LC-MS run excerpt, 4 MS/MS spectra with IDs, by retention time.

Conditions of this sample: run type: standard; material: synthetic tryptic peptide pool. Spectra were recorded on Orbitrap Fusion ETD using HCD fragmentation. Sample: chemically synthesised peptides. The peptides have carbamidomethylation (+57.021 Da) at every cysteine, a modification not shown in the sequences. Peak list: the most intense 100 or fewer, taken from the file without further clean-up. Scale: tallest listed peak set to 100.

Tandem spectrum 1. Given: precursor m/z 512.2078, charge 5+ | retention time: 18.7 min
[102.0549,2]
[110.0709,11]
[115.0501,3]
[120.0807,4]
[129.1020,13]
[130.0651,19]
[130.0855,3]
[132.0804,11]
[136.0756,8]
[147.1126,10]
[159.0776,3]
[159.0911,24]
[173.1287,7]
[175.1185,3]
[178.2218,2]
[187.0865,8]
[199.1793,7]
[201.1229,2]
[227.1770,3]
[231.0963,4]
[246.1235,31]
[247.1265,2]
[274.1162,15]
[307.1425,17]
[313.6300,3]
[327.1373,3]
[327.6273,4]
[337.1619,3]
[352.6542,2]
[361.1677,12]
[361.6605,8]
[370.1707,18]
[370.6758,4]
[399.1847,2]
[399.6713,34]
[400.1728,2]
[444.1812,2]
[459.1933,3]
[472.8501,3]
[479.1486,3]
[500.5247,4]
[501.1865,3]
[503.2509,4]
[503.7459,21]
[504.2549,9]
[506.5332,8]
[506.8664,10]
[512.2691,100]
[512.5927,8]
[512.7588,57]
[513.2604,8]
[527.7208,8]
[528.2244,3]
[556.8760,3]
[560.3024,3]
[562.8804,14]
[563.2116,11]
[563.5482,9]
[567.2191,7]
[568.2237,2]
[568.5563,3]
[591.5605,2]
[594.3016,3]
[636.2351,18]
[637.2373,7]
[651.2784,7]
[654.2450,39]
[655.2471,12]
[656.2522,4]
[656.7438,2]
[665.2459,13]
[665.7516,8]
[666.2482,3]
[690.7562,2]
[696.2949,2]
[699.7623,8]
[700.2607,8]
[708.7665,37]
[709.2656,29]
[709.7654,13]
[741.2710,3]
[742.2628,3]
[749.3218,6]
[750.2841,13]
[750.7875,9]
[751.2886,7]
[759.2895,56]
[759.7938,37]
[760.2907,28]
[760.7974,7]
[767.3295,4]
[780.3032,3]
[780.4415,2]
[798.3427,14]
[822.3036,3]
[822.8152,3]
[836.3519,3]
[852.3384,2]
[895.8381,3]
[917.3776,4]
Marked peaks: y12++ = 759.2895; b6 = 654.2450; y11++ = 708.7665; y12++ isotope = 759.7938; y11++ isotope = 709.2656; y12++ 2nd isotope = 760.2907; imm. W = 159.0911; y2 = 307.1425; y4-NH3++ = 274.1162; y1-H2O = 129.1020; y11++ 2nd isotope = 709.7654; y10++ = 665.2459; b6 isotope = 655.2471; imm. H = 110.0709; y12+++ isotope = 506.8664; y1 = 147.1126; y11-NH3++ = 700.2607; y8++ = 527.7208; y11-H2O++ = 699.7623; y10++ isotope = 665.7516; y12+++ = 506.5332; y12++ 3rd isotope = 760.7974; b5 = 567.2191; int SL-CO = 173.1287; y5 = 651.2784; b7-H2O = 749.3218; y7 = 917.3776; b6++ = 327.6273; b6 2nd isotope = 656.2522; b7 = 767.3295; y14++ = 895.8381; y7++ = 459.1933; y8++ isotope = 528.2244; y11+++ = 472.8501; b3 = 337.1619; y10++ 2nd isotope = 666.2482; b8-H2O = 836.3519; y1-NH3 = 130.0855; int SL = 201.1229; y10-NH3++ = 656.7438; b5 isotope = 568.2237; imm. E = 102.0549; y13++ = 852.3384
Top hit: AQHDDSLSWTSCDHHESQECK (confidence 0.99)

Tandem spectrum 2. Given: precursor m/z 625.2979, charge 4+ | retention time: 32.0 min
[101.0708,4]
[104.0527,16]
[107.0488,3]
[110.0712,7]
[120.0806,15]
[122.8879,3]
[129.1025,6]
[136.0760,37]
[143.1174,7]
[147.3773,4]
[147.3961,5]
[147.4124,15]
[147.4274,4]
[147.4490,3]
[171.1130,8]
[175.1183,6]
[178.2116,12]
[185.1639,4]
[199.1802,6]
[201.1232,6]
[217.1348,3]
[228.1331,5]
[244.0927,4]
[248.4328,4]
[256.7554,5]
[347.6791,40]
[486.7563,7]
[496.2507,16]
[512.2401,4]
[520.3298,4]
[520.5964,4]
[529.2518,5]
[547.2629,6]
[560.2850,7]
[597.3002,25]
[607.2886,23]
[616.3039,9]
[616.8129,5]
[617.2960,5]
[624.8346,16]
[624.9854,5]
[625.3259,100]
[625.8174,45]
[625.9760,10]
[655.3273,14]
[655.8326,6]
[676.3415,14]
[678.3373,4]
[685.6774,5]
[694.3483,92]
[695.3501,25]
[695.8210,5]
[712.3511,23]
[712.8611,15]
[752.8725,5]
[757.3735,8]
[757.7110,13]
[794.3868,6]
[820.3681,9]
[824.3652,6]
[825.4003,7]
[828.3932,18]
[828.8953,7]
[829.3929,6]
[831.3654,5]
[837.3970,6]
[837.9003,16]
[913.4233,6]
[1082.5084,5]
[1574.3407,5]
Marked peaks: y6 = 694.3483; y6++ = 347.6791; imm. Y = 136.0760; y5 = 597.3002; y6 isotope = 695.3501; b12++ = 712.3511; b14-H2O++ = 828.3932; imm. M = 104.0527; y4 = 496.2507; b12++ isotope = 712.8611; imm. F = 120.0806; y6-H2O = 676.3415; b11++ = 655.3273; b2 = 171.1130; y7 = 825.4003; a2 = 143.1174; imm. H = 110.0712; b14-H2O++ isotope = 828.8953; b11++ isotope = 655.8326; b14-H2O++ 2nd isotope = 829.3929; b14++ = 837.3970; y1 = 175.1183; int VQ = 228.1331; b9 = 1082.5084; b5 = 520.3298; imm. Q = 101.0708
Top hit: GLVHLCCNKVQNYSMPTSSFR (confidence 0.99)

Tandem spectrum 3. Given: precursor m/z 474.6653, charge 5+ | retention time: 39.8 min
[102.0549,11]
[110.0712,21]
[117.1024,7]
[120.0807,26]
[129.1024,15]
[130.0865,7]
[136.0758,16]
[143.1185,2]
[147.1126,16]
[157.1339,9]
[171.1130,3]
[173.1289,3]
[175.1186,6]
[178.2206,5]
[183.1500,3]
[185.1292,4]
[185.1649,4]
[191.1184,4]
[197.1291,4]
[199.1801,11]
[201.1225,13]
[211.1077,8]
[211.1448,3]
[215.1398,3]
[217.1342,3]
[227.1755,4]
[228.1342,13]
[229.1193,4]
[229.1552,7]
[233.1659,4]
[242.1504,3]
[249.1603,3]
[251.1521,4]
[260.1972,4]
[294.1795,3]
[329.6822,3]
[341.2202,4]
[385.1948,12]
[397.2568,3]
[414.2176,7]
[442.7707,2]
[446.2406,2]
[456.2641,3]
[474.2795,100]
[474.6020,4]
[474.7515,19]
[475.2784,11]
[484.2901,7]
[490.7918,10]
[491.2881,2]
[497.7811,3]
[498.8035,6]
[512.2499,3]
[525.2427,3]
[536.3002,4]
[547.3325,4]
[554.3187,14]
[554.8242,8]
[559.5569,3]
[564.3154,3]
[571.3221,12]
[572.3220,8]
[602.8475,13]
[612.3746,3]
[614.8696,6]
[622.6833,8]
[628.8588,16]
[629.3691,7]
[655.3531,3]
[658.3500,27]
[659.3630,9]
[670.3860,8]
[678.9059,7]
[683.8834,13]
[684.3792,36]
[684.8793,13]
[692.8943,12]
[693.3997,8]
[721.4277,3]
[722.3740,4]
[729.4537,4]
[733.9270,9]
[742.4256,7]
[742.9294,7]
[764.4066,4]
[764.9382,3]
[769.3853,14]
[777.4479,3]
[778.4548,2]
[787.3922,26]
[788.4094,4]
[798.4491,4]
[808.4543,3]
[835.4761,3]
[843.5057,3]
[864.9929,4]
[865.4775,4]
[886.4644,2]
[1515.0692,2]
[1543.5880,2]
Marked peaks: y6 = 658.3500; y7 = 787.3922; imm. H = 110.0712; imm. Y = 136.0758; y1 = 147.1126; y1-H2O = 129.1024; y7-H2O = 769.3853; b2 = 228.1342; y5 = 571.3221; y7-H2O++ = 385.1948; imm. E = 102.0549; y6 isotope = 659.3630; b12-NH3++ = 733.9270; b2-NH3 = 211.1077; y16+++ = 622.6833; y5 isotope = 572.3220; y4 = 484.2901; b12++ = 742.4256; int LYH = 414.2176; y1-NH3 = 130.0865; b12++ isotope = 742.9294; y2 = 260.1972; b3 = 341.2202; y15++ = 864.9929; y6++ = 329.6822; y14++ = 808.4543; y13++ = 764.9382; b10++ = 612.3746; y3 = 397.2568; y8 = 886.4644
Top hit: VQLYHLSLRLPYVESSSHLK (confidence 0.99)

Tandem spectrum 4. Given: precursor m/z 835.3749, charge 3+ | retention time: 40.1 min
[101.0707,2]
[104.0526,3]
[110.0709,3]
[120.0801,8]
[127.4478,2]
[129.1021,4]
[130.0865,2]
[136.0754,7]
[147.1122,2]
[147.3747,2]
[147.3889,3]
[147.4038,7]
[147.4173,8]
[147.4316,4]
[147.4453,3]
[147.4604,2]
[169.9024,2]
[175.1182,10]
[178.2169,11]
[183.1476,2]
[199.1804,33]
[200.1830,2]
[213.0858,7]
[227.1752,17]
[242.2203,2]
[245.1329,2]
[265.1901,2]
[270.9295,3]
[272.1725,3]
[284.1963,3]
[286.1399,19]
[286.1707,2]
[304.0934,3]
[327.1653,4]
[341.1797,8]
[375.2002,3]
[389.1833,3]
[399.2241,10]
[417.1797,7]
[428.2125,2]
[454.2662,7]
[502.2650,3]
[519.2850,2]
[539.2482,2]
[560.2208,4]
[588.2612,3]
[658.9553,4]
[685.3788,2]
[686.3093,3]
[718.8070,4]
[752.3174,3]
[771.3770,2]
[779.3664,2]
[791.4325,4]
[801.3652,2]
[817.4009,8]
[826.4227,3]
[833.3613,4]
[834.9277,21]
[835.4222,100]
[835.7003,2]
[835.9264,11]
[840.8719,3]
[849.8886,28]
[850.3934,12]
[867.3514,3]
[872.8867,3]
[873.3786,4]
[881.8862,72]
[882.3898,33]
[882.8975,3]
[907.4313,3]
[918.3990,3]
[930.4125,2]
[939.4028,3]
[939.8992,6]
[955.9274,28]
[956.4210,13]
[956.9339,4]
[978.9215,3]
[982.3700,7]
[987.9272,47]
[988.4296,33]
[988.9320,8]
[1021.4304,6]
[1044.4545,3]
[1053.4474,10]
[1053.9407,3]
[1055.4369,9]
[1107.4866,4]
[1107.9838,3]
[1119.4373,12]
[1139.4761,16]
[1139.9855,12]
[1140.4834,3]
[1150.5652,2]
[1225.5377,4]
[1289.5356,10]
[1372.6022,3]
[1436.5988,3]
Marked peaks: y15++ = 881.8862; y17++ = 987.9272; y15++ isotope = 882.3898; a2 = 199.1804; y17++ isotope = 988.4296; y15-CH4SO++ = 849.8886; y17-CH4SO++ = 955.9274; int LGD = 286.1399; b2 = 227.1752; y20++ = 1139.4761; y17-CH4SO++ isotope = 956.4210; y15-CH4SO++ isotope = 850.3934; y20++ isotope = 1139.9855; y9 = 1119.4373; y18++ = 1053.4474; y11 = 1289.5356; y1 = 175.1182; b4 = 399.2241; y9-CH4SO = 1055.4369; imm. F = 120.0801; y17++ 2nd isotope = 988.9320; int LGDM = 417.1797; y8 = 982.3700; int PD = 213.0858; y16++ isotope = 939.8992; y15-NH3++ = 873.3786; y20-CH4SO++ = 1107.4866; int PTQ = 327.1653; y11-CH4SO = 1225.5377; y14++ = 833.3613; y17-CH4SO++ 2nd isotope = 956.9339; y12++ = 718.8070; y9++ = 560.2208; int GDM = 304.0934; y7 = 867.3514; y12-CH4SO = 1372.6022; y17-H2O++ = 978.9215; y6 = 752.3174; y16++ = 939.4028; y12 = 1436.5988; y15++ 2nd isotope = 882.8975; y18++ isotope = 1053.9407; int PDPTQF = 686.3093; y20-CH4SO++ isotope = 1107.9838; y20++ 2nd isotope = 1140.4834; b3 = 284.1963; imm. M = 104.0526; imm. H = 110.0709; y15-H2O++ = 872.8867; y3 = 375.2002; y14-CH4SO++ = 801.3652; int PDPTQ = 539.2482; imm. Q = 101.0707; a2 isotope = 200.1830
Top hit: ILGDMPDPTQFGIHDDTM[Oxidation]EAER (confidence 0.99)